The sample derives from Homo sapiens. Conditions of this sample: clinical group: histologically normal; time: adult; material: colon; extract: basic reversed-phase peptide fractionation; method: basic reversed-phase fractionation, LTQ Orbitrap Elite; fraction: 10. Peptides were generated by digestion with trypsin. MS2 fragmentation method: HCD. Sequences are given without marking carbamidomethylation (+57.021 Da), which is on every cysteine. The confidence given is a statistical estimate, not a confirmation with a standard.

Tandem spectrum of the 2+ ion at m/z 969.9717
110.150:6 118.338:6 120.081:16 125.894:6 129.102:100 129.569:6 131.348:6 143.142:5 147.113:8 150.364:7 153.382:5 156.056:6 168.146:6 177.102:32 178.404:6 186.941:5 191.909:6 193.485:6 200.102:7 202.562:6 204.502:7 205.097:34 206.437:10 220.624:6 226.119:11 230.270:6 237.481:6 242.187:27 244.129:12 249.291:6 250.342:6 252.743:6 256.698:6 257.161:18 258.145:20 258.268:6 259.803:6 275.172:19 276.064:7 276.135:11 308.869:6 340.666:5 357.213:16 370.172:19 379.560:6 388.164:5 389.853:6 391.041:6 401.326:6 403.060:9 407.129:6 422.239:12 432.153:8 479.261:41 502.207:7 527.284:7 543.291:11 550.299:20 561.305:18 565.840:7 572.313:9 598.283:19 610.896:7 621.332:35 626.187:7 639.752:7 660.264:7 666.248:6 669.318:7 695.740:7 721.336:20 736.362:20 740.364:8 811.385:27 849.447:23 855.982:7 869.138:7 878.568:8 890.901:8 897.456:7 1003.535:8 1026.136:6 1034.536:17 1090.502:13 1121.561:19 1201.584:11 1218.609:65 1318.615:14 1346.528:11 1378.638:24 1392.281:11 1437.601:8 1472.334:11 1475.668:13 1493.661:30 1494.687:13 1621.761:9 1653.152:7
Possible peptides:
* GFIKDCPSGQLDAAGFQK 99%
Molecular formula: C85H131N23O27S
Monoisotopic mass: 1937.9305 Da
Error: -0.9 ppm
Bond coverage: 15 of 17
Species: Homo sapiens
Ions assigned:
m/z 147.11: y1
m/z 275.17: y2
m/z 422.24: y3
m/z 479.26: y4
m/z 550.30: y5
m/z 621.33: y6
m/z 736.36: y7
m/z 849.45: y8
m/z 1034.54: y10
m/z 1121.56: y11
m/z 1218.61: y12
m/z 1378.64: y13
m/z 1493.66: y14
m/z 1621.76: y15
m/z 811.39: y15²⁺
m/z 205.10: b2
m/z 561.31: b5
m/z 721.34: b6
m/z 1090.50: b10
m/z 1318.62: b12
m/z 129.10: y1-H2O
m/z 257.16: y2-H2O
m/z 258.15: y2-NH3
m/z 1201.58: y12-NH3
m/z 1475.67: y14-H2O
m/z 543.29: b5-H2O
m/z 177.10: a2
m/z 200.10: int. AAG
m/z 242.19: int. IK
m/z 244.13: int. KD
m/z 276.06: int. DC
m/z 276.14: int. FQ
m/z 357.21: int. IKD
m/z 370.17: int. PSGQ
m/z 598.28: int. PSGQLD
m/z 120.08: imm(F)